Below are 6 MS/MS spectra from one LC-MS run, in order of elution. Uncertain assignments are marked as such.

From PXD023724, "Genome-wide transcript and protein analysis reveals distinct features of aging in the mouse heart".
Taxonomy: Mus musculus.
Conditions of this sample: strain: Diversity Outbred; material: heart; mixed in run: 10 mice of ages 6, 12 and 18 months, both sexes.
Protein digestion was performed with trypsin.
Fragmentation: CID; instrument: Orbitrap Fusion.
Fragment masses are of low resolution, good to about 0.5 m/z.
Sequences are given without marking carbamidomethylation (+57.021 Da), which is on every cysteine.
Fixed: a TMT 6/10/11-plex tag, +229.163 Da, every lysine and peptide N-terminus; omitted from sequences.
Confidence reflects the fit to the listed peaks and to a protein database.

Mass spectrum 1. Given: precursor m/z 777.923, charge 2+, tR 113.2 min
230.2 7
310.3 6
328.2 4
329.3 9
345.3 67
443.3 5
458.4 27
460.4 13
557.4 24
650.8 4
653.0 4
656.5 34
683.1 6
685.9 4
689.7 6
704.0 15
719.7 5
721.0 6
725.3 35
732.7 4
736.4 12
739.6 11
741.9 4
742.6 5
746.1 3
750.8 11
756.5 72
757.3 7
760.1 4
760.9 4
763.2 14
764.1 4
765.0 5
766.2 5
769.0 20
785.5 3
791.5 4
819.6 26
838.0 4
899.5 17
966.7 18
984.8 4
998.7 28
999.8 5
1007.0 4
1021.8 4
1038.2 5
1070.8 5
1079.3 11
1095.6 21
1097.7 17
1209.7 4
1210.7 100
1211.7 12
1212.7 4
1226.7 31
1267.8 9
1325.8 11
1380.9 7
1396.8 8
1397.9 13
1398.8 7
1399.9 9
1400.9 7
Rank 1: VEVVYFEN[Deamidated]GLR
Probability: 0.99
Elemental formula: C69[13C]4H112N15[15N]O21
Share of listed intensity explained: 59%
Backbone bonds with an ion: 10 of 10
Organism: Mus musculus
Residues whose order the peaks leave open: none
Fragment annotation: b1 at 329.3, y3 at 345.3, y4-17 at 443.3, b2 at 458.4, y4 at 460.4, b3 at 557.4, b4 at 656.5, y6 at 736.4, precursor-18^2+ at 769.0, a5 at 791.5, b5 at 819.6, y7 at 899.5, b6 at 966.7, y8 at 998.7, y8 isotope at 999.8, b7 at 1095.6, y9 at 1097.7, y10-17 at 1209.7, b8 at 1210.7, b8 isotope at 1211.7, y10 at 1226.7, b9 at 1267.8, b10 at 1380.9

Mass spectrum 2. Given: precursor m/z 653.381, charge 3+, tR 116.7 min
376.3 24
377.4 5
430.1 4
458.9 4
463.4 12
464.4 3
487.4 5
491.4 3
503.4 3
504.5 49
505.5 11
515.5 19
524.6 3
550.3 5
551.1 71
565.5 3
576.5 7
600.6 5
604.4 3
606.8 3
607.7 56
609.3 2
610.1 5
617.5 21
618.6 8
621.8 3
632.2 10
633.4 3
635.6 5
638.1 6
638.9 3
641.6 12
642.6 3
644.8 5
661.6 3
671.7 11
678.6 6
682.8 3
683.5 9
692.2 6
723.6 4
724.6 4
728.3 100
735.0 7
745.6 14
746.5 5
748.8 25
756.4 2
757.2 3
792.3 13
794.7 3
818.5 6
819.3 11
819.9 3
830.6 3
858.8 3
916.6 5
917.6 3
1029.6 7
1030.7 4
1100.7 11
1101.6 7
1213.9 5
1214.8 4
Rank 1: IEDEQ[Deamidated]ALALQLQK
Probability: 0.90
Elemental formula: C81[13C]8H150N18[15N]2O28
Share of listed intensity explained: 68%
Backbone bonds with an ion: 7 of 12
Organism: Mus musculus
Residues whose order the peaks leave open: I1-A6
Fragment annotation: y1 at 376.3, y1 isotope at 377.4, b6^2+ at 458.9, y2-17 at 487.4, y2 at 504.5, y2 isotope at 505.5, b7^2+ at 515.5, b8^2+ at 551.1, b9^2+ at 607.7, y3 at 617.5, y3 isotope at 618.6, b10^2+ at 671.7, b11^2+ at 728.3, y4 at 745.6, y4 isotope at 746.5, b12^2+ at 792.3, b6 at 916.6, b6 isotope at 917.6, b7 at 1029.6, b7 isotope at 1030.7, b8 at 1100.7, b8 isotope at 1101.6, b9 at 1213.9, b9 isotope at 1214.8

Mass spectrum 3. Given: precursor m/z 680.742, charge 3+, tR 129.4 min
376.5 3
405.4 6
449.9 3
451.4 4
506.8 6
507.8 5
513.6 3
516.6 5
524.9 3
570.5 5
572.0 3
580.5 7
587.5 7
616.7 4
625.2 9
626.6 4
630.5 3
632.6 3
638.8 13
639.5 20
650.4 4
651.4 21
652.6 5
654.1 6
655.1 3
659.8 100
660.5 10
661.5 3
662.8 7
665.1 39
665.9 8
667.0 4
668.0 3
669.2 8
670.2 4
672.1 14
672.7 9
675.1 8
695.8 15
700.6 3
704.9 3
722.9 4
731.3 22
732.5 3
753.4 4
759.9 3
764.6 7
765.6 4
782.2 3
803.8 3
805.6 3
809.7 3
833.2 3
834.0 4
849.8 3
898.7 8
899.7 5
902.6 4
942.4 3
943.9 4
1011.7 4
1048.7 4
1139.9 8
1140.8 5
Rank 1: IAVGISGAIQHLAGM[Oxidation]K
Probability: 0.99
Elemental formula: C85[13C]8H160N22[15N]2O24S
Share of listed intensity explained: 25%
Backbone bonds with an ion: 8 of 15
Organism: Mus musculus
Residues whose order the peaks leave open: I1-V3, I5-A8, I9-Q10, G14-M15
Fragment annotation: y1 at 376.5, b8^2+ at 449.9, b3 at 513.6, b4 at 570.5, y8^2+ at 572.0, y3 at 580.5, b11^2+ at 638.8, y4 at 651.4, y4 isotope at 652.6, b12^2+ at 695.8, b13^2+ at 731.3, b15^2+ at 833.2, b8 at 898.7, b8 isotope at 899.7, b10 at 1139.9, b10 isotope at 1140.8

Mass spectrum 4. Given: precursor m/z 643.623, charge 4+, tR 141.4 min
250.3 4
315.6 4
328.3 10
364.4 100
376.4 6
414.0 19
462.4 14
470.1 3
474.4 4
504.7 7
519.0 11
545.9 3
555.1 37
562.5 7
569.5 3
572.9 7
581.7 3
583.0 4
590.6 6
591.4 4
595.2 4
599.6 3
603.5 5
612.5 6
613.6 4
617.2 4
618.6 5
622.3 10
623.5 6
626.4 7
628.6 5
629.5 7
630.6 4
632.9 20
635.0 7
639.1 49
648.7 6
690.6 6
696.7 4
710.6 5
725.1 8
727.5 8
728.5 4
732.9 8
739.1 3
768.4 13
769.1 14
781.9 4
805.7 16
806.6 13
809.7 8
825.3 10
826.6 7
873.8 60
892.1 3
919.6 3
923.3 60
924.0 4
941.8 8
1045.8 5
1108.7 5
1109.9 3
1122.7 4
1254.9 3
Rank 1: no reliable match

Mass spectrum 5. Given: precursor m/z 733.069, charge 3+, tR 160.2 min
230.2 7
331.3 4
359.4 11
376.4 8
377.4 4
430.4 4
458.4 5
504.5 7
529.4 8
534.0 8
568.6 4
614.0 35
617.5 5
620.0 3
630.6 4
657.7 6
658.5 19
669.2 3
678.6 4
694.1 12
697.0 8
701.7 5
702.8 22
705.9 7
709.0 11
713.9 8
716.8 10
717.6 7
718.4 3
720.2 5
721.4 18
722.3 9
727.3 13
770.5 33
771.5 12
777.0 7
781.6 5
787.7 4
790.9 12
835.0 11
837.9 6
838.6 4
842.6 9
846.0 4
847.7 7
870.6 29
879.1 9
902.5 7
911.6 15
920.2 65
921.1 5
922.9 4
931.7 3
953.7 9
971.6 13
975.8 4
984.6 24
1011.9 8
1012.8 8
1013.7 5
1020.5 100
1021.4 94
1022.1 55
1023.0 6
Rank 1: unidentified

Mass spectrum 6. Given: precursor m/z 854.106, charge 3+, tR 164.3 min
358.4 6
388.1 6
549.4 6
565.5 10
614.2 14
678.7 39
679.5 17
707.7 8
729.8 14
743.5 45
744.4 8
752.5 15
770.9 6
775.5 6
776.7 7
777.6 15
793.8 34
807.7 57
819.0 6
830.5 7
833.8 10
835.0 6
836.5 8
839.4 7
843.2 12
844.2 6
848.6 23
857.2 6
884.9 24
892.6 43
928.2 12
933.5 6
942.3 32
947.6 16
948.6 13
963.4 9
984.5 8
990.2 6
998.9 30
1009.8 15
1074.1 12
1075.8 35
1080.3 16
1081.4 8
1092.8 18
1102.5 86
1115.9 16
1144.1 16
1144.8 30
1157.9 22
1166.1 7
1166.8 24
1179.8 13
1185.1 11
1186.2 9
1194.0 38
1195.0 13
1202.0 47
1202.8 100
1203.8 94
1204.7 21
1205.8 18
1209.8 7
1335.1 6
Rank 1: QGQYSPMAIEEQVAVIYAGVR + a sodium ion in place of a proton (+21.982 Da) (site open)
Probability: 0.90
Organism: Mus musculus
Fragment annotation: b1 at 358.4, y5 at 565.5, y11^2+ at 614.2, y6 or y12^2+ at 678.7, b11^2+ at 743.5, y14^2+ at 770.9, b5-18 at 775.5, y7 at 777.6, b5 at 793.8, b12^2+ at 807.7, y8-18 at 830.5, b13^2+ at 857.2, y16^2+ at 884.9, b14^2+ at 892.6, y17^2+ at 928.2, b15^2+ at 942.3, y9 at 947.6, b16^2+ at 998.9, y18^2+ at 1009.8, y10 at 1075.8, b17^2+ at 1080.3, b8 at 1092.8, y20^2+ at 1102.5, b18^2+ at 1115.9, b19^2+ at 1144.1, b20^2+ at 1194.0, y11-17 at 1209.8, b10 at 1335.1